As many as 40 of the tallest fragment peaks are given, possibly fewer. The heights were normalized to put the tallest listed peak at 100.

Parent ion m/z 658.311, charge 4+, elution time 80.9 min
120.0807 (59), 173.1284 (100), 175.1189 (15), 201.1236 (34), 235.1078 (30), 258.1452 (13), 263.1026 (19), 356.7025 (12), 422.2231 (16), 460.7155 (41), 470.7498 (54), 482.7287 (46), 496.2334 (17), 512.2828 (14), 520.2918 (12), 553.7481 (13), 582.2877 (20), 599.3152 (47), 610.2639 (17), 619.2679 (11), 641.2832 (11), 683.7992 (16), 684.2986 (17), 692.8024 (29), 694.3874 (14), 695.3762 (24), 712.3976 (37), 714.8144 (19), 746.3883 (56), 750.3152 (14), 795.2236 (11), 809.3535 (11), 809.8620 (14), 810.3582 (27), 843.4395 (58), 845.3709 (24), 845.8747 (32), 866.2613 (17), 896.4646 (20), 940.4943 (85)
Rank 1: no confident match
Observed mass: 2629.215 Da

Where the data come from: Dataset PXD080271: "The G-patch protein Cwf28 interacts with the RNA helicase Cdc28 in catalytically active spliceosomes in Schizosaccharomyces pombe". Origin (species): Schizosaccharomyces pombe. Sample conditions: strain: h- cwf28-TAP::KanMX4; genotype: Cwf28 C-terminally TAP-tagged; material: tandem affinity purification eluate from cells; treatment: bait: Cwf28-TAP; medium: YE + 5S, 32 °C; extract: tandem affinity purification, tryptic digest. Protein cleavage by trypsin. Note that the data were acquired on LTQ Orbitrap Elite with HCD fragmentation.